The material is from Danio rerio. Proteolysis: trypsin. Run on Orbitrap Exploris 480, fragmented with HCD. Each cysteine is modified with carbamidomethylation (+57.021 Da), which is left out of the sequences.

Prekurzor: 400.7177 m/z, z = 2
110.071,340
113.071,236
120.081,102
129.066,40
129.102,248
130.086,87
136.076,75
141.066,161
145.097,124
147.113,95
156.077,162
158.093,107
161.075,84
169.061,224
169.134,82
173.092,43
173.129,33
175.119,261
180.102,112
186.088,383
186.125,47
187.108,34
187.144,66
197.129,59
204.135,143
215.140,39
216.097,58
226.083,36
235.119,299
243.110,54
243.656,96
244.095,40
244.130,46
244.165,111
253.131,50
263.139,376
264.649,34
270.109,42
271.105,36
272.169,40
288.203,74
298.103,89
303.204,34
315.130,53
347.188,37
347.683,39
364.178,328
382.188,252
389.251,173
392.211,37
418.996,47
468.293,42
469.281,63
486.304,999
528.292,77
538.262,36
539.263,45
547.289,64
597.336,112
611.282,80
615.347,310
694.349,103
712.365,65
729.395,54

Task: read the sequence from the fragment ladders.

The precursor at m/z 400.7177, charge 2+, has a neutral mass of 799.421 Da.

The y series goes from the C-terminus, and its starting value is water plus a proton (19.018):
y1 175.119: +156.101 = R
y2 288.203: +113.084 = L/I
y3 389.251: +101.048 = T
y4 486.304: +97.053 = P
y5 615.347: +129.043 = E
y6 729.395: +114.048 = N
Mass difference, last y ion to MH+: 71.03 = A

b-ion series, N-terminus onward, starting at 1.007 (a proton):
b2 186.088: +185.081 = possibly A + N, or G + Q
b3 315.130: +129.042 = E

The assignment is ANEPTLR, and calculation gives its mass as 799.419 Da. These steps cannot tell L from I.

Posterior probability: 99%
Fragment assignments: {"y1": 175.119, "y2": 288.203, "y3": 389.251, "y4": 486.304, "y4^2": 243.656, "y5": 615.347, "y6": 729.395, "b2": 186.088, "b3": 315.130, "y4-H2O": 468.293, "y4-NH3": 469.281, "y5-H2O": 597.336, "y6-NH3": 712.365, "b2-NH3": 169.061, "b3-NH3": 298.103, "a2": 158.093}